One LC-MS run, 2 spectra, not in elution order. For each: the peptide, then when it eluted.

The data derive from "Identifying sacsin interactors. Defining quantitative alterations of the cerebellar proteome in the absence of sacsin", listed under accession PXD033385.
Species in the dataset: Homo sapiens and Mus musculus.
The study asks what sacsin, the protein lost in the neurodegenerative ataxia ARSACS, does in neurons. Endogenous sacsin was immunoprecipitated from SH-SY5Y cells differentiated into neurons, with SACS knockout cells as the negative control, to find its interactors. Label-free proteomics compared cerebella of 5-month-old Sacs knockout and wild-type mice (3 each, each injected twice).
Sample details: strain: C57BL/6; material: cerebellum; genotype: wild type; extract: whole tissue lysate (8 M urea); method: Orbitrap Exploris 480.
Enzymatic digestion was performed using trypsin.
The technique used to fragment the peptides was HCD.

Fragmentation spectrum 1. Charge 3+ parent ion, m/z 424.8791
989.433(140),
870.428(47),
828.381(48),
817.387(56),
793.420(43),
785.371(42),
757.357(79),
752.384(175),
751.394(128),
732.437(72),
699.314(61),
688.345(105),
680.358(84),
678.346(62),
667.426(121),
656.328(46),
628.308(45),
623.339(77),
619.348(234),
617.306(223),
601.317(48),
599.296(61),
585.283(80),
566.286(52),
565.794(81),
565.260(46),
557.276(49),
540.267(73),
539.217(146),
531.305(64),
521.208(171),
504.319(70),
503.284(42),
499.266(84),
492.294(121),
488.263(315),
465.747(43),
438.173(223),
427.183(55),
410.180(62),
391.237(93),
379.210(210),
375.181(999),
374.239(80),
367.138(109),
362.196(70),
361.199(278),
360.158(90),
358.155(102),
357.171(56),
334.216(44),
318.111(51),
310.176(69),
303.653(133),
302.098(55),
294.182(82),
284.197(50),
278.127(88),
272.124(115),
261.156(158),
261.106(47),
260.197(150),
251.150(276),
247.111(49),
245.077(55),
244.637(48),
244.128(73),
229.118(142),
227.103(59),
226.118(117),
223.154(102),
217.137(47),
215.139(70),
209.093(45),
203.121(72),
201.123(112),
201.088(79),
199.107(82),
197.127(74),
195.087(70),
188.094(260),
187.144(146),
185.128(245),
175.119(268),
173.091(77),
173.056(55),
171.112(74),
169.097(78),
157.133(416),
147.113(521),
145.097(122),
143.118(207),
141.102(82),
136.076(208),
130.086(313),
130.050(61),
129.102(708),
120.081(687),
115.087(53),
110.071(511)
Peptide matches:
* ALVGDEAELPCR	0.99
What each peak is:
ion	m/z
a2	157.133
y1	175.119
b2	185.128
y3 2+	188.094
y4 2+	244.637
int VGD	272.124
y2	278.127
b3	284.197
int GDE	302.098
y3-H2O	357.171
y3-NH3	358.155
y3	375.181
y4	488.263
b6	585.283
y5-H2O	599.296
y5	617.306
b7	656.328
y6	688.345
b8	785.371
y7	817.387
y9	989.433
Elution time: 41.7 minutes

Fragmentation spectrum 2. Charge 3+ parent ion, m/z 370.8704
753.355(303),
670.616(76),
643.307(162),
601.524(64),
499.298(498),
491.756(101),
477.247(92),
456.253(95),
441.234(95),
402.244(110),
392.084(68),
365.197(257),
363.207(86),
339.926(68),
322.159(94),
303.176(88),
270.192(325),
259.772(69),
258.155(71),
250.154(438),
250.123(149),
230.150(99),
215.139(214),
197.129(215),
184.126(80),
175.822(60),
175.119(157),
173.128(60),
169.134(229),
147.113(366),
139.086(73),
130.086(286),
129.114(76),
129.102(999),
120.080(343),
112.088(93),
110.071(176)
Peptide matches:
* KTKFENLCK	0.99
What each peak is:
ion	m/z
imm. F	120.080
y1-H2O	129.102
y1-NH3	130.086
y1	147.113
b2	230.150
y2	250.123
y3	363.207
p-NH3 3+	365.197
y7 2+	441.234
y4	477.247
y8 2+	491.756
y6	753.355
Elution time: 18.5 minutes